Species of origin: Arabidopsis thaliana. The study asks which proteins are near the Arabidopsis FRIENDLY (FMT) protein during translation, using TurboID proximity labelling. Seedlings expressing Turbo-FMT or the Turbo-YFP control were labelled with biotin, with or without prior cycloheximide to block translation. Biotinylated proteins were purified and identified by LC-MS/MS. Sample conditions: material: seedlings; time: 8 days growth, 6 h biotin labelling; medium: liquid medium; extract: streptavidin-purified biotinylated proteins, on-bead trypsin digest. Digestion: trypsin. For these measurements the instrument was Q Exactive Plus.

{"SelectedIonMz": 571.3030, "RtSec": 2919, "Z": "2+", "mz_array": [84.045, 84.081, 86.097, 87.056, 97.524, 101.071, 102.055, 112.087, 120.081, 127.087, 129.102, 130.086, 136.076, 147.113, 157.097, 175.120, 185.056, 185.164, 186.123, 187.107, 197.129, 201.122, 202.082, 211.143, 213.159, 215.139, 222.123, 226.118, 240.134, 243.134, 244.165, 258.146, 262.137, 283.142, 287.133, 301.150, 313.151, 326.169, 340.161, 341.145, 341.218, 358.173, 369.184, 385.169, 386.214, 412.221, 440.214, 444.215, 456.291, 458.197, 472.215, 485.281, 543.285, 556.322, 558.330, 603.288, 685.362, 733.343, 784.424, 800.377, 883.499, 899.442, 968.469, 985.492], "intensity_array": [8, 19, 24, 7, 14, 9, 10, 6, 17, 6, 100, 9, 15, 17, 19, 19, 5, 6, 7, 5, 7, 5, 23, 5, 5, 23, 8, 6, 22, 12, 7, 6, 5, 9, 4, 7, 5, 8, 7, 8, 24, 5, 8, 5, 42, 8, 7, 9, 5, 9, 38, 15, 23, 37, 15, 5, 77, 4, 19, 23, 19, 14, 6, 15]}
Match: GVSNVEAVPNR
Match probability: 99%
Could also be: nothing close
Elemental formula: C47H80N16O17; Calculated monoisotopic mass: 1140.5887 Da; Error: +2.4 ppm; Bond coverage: 7 of 10; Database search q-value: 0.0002
Ions assigned:
129.102 a2
685.362 y6
386.214 y3
556.322 y5
202.082 internal SN
175.120 y1
157.097 b2
784.424 y7
485.281 y4
985.492 y9
102.055 imm E
283.142 internal VSN-H2O
84.045 imm E-H2O
341.145 b4-NH3
369.184 y3-NH3
301.150 internal VSN
197.129 internal VP
340.161 b4-H2O
87.056 imm N
440.214 b5-NH3
112.087 imm R-NH3
968.469 y9-NH3
226.118 b3-H2O
358.173 b4
187.107 internal VS